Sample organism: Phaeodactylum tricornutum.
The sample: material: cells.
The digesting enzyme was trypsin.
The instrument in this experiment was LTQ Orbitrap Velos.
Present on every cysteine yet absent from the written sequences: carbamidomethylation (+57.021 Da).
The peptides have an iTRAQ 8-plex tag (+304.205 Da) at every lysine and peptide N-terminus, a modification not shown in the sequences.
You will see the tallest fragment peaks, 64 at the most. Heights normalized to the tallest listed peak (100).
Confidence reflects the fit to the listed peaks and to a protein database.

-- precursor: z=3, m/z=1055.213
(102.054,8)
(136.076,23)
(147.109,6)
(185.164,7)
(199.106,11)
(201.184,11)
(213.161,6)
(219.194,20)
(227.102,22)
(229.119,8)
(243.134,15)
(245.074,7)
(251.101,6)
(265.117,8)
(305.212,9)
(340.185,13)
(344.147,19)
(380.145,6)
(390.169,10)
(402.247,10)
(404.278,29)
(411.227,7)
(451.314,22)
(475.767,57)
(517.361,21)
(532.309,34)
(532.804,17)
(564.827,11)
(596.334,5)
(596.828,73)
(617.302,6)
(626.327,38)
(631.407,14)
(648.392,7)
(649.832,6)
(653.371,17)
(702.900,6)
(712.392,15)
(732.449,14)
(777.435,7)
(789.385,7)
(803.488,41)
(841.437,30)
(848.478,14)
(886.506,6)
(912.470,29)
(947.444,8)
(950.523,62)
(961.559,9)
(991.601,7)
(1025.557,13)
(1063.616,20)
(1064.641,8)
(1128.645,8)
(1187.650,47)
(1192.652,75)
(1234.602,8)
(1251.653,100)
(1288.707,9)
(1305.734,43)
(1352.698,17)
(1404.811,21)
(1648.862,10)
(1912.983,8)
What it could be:
1. VLNTAM[Oxidation]LEIVEDYTPELAENM[Oxidation]K (99%)
Explained intensity: 71%
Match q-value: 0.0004
Species: Phaeodactylum tricornutum
Neutral mass: 3162.617 Da
Marked peaks:
m/z 451.314: y(1)
m/z 712.392: y(3)
m/z 841.437: y(4)
m/z 912.470: y(5)
m/z 1025.557: y(6)
m/z 1251.653: y(8)
m/z 626.327: y(8)++
m/z 1352.698: y(9)
m/z 404.278: b(1)
m/z 517.361: b(2)
m/z 631.407: b(3)
m/z 732.449: b(4)
m/z 803.488: b(5)
m/z 950.523: b(6)
m/z 1063.616: b(7)
m/z 1192.652: b(8)
m/z 1305.734: b(9)
m/z 1404.811: b(10)
m/z 1648.862: b(12)
m/z 1912.983: b(14)
m/z 648.392: y(3)-CH4SO
m/z 777.435: y(4)-CH4SO
m/z 848.478: y(5)-CH4SO
m/z 961.559: y(6)-CH4SO
m/z 1187.650: y(8)-CH4SO
m/z 1128.645: b(8)-CH4SO
m/z 1288.707: b(9)-NH3
m/z 185.164: int(IV-CO)
m/z 199.106: int(TP)
m/z 213.161: int(IV)
m/z 227.102: int(PE)
m/z 229.119: int(VE)
m/z 243.134: int(LE)
m/z 245.074: int(ED)
m/z 265.117: int(YT)
m/z 340.185: int(PEL)
m/z 380.145: int(DYT)
m/z 390.169: int(M[Oxidation]LE)
m/z 102.054: Imm-E
m/z 136.076: Imm-Y
m/z 305.212: whole tag